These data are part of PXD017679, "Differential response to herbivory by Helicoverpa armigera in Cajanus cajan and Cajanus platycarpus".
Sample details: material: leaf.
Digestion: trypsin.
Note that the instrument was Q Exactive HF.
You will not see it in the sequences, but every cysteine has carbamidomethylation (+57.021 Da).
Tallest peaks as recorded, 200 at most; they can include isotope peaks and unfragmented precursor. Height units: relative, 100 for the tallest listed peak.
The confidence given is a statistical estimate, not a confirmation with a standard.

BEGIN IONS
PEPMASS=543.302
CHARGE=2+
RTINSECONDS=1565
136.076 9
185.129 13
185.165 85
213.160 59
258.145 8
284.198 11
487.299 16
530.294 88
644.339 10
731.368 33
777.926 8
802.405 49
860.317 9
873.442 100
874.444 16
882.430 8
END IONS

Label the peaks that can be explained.
185.129: int(LA)
185.165: a2
213.160: b2
258.145: y2-NH3
284.198: b3
530.294: y5
644.339: y6
731.368: y7
802.405: y8
873.442: y9
874.444: y9+i

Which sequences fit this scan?
VLAASNPSAQK (almost certain, 99%)

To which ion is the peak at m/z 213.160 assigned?
The peak at m/z 213.160 comes from b2, that is, the first 2 residues (VL), charge 1+.